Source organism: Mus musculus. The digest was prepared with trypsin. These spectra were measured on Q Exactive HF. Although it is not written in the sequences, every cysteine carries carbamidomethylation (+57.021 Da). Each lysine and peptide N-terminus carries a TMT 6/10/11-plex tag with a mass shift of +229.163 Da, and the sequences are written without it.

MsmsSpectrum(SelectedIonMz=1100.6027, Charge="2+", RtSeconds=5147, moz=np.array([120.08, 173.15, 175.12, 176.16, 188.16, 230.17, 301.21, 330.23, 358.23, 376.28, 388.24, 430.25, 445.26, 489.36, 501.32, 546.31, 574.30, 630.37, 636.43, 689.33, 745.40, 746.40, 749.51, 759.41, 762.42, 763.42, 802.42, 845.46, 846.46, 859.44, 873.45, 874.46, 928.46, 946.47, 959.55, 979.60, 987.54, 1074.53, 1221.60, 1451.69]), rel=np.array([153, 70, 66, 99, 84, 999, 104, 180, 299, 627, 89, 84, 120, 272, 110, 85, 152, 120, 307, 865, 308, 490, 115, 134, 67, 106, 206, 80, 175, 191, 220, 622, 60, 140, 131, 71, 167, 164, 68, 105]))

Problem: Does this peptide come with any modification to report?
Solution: No.

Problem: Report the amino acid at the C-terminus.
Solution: K (lysine).

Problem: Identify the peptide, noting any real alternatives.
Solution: QSEDLGSQFTEIFIK
Confidence: 99%

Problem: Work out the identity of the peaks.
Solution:
- 120.08: imm. F
- 230.17: cleaved tag
- 330.23: a1
- 358.23: b1
- 376.28: y1
- 445.26: b2
- 489.36: y2
- 546.31: a3
- 574.30: b3
- 636.43: y3
- 689.33: b4
- 749.51: y4
- 802.42: b5
- 859.44: b6
- 928.46: b7-H2O
- 946.47: b7
- 979.60: y6
- 1074.53: b8
- 1221.60: b9
- 1451.69: b11

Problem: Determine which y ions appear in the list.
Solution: y1, y2, y3, y4 and y6.

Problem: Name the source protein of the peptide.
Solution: General vesicular transport factor p115 (Uso1, Q9Z1Z0), residues 105 to 119.

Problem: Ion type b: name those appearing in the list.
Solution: b1, b2, b3, b4, b5, b6, b7, b8, b9 and b11.

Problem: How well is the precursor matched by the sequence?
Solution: Error in ppm: +3.6 (calculated m/z 1100.5987).